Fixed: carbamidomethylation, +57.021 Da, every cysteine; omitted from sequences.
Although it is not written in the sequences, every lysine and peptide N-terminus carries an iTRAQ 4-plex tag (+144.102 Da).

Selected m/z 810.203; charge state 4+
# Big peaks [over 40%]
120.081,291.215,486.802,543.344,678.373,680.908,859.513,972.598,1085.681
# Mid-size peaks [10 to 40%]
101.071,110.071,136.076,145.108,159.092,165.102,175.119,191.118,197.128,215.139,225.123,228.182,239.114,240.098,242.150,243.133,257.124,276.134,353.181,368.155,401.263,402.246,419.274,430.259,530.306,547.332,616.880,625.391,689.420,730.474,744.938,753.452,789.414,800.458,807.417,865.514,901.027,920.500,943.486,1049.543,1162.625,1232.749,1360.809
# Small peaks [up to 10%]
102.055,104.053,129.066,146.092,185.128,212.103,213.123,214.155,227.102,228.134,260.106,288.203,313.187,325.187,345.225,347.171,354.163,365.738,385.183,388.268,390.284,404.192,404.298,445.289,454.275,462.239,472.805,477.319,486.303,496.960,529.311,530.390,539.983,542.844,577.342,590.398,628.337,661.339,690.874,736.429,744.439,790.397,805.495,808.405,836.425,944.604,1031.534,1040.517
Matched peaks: 543.344 = b7^2, 486.802 = b6^2, 120.081 = immonium F, 291.215 = y1, 972.598 = b6, 1085.681 = b7, 678.373 = y4, 680.908 = b9^2, 859.513 = b5, 276.134 = int(FQ), 530.306 = y3-NH3, 744.938 = b10^2, 430.259 = b5^2, 402.246 = y2-NH3, 419.274 = y2, 616.880 = b8^2, 807.417 = y5, 101.071 = immonium Q, 257.124 = int(QQ), 1232.749 = b8, 920.500 = y6, 1049.543 = y7, 243.133 = int(EL), 145.108 = whole tag, 215.139 = int(EL-CO), 1162.625 = y8, 547.332 = y3, 865.514 = b12^2, 242.150 = int(QL), 1360.809 = b9, 800.458 = b11-NH3^2, 401.263 = y2-H2O, 730.474 = b4, 901.027 = b13^2, 225.123 = int(EL-H2O), 102.055 = immonium E, 530.390 = b2, 214.155 = int(QL-CO), 404.192 = int(FQQ), 944.604 = a6, 365.738 = b4^2, 736.429 = b10-NH3^2, 1031.534 = y7-H2O, 313.187 = int(QLA), 347.171 = int(AFQ), 185.128 = int(LA), 385.183 = int(QQQ), 104.053 = immonium M, 260.106 = int(MQ)
Match: LKAEELLFQQQLAFQLELEMQQK
Conf.: 0.99
Modifications: only the fixed ones; Elemental formula: C139[13C]9H241N34[15N]3O41S; Monoisotopic mass: 3236.7844 Da; Bonds covered: 18 of 22; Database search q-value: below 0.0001; Protein: DPY30 domain-containing protein 1 (Dydc1, Q9D9T0); Residues: 74-96; Species: Mus musculus; Neutral mass: 3236.783 Da; Stretches of unproven order: L1-K2, A3-E4, Q11-L12, F14-Q15

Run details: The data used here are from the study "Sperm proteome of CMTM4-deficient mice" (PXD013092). Organism of origin: Mus musculus. Conditions of this sample: material: sperm; itraq mix: Cmtm4 knockout and wild type. Enzyme used for proteolysis: trypsin. The experiment used Q Exactive as its mass spectrometer.